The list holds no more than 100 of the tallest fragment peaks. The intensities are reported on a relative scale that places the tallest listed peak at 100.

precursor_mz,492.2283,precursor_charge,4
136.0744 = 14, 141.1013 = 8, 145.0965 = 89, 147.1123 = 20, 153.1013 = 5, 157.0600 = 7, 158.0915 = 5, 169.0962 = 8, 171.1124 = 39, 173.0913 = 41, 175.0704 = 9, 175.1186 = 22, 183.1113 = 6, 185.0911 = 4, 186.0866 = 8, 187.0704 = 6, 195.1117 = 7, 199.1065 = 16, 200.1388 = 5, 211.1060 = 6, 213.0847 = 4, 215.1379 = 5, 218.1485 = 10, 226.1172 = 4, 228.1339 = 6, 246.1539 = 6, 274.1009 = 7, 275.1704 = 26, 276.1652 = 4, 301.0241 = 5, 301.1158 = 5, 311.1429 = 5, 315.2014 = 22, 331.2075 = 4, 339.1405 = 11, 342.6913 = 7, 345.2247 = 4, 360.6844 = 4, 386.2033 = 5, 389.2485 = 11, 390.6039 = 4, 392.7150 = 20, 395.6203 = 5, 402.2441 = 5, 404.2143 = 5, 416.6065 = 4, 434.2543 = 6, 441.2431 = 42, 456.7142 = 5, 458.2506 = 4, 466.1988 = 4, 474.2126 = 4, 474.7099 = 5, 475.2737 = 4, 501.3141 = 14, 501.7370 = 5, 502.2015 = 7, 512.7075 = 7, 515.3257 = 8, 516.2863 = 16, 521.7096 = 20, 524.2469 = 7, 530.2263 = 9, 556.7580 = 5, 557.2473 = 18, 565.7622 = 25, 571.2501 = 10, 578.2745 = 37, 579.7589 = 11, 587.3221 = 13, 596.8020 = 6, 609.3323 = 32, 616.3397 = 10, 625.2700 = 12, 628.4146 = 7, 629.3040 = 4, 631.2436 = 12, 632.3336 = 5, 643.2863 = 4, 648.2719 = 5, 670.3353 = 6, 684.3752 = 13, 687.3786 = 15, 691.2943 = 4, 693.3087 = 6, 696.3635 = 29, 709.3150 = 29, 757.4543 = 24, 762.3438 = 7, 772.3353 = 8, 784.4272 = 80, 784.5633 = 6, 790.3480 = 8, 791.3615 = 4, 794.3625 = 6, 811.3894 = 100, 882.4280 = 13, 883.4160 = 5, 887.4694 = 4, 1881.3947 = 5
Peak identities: 147.1123 = y1 +K; 218.1485 = y2 +A; 275.1704 = y3 +G; 404.2143 = y4 +E; 578.2745 = y6 +SS; 709.3150 = y7 +M; 339.1405 = b4; 502.2015 = b5 +Y; 631.2436 = b6 +E; 466.1988 = b9²⁺ +KDG; 530.2263 = b10²⁺ +Q; 579.7589 = b11²⁺ +V; 629.3040 = b12²⁺ +V; 200.1388 = y2-H2O; 386.2033 = y4-H2O; 474.2126 = y5-NH3; 691.2943 = y7-H2O; 791.3615 = y8-NH3; 521.7096 = b10-NH3²⁺; 571.2501 = b11-NH3²⁺; 311.1429 = a4; 136.0744 = Imm-Y
Call: GGSHYEKDGQVVMSSEGAK
ID confidence: 0.99
Formula: C81H128N24O31S | Cleavages seen: 12 of 18 | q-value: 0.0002 | Taxon: Nitrospira moscoviensis | Order taken from the database: G1-H4, K7-G9
Apparently also in the isolation window: TPPADVINR [z=2] - 175.1186 = y1; 199.1065 = b2; 402.2441 = y3; 501.3141 = y4; 616.3397 = y5; 687.3786 = y6; 784.4272 = y7

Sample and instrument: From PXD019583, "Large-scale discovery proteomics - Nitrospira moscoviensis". Species of origin: Nitrospira moscoviensis. The sample: run type: fraction series; strain: M-1; genome: NZ_CP011801.1; material: cells; medium: NOB mineral salts medium with nitrite; setting: membrane bioreactor, steady state; extract: soluble protein fraction, high pH reversed-phase fractionated; fraction: high pH fraction 2. The protease here was trypsin. Instrument of acquisition: Q Exactive.